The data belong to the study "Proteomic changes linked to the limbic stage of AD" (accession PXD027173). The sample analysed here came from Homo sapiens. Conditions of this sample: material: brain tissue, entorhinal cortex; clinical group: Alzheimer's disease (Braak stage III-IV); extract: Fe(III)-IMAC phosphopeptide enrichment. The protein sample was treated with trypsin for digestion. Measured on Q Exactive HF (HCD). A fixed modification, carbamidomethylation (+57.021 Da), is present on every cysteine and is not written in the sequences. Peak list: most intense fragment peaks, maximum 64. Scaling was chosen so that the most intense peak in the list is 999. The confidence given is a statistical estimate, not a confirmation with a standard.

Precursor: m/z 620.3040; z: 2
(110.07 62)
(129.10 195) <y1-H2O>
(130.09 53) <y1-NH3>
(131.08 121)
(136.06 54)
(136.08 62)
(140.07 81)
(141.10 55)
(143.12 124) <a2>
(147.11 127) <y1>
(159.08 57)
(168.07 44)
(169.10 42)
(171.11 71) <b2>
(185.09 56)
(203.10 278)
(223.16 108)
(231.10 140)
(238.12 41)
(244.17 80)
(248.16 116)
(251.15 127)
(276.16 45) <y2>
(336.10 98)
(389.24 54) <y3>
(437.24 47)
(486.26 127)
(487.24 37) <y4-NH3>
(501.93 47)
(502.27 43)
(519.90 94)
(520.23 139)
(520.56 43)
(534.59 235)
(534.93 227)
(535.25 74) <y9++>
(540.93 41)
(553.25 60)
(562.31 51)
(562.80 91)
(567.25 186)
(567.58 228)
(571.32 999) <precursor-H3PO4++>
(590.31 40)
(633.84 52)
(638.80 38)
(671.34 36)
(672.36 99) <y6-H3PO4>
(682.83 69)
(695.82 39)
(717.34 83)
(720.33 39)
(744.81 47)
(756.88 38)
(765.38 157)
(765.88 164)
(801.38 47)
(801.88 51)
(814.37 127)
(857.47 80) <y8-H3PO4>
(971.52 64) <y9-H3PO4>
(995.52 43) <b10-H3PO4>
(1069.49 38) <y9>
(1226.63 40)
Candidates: {"GLNGKVS[Phospho]DLEK": "almost certain"}
Modifications: phosphorylation on S7
Elemental formula: C49H87N14O21P
Calculated monoisotopic mass: 1238.5908 Da
Share of listed intensity explained: 33%
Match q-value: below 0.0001
Protein: Spectrin alpha chain, non-erythrocytic 1 (SPTAN1, Q13813)
Position in protein: 1953-1963
Species: Homo sapiens
Observed mass: 1238.593 Da
Stretches of unproven order: G1-L2, N3-D8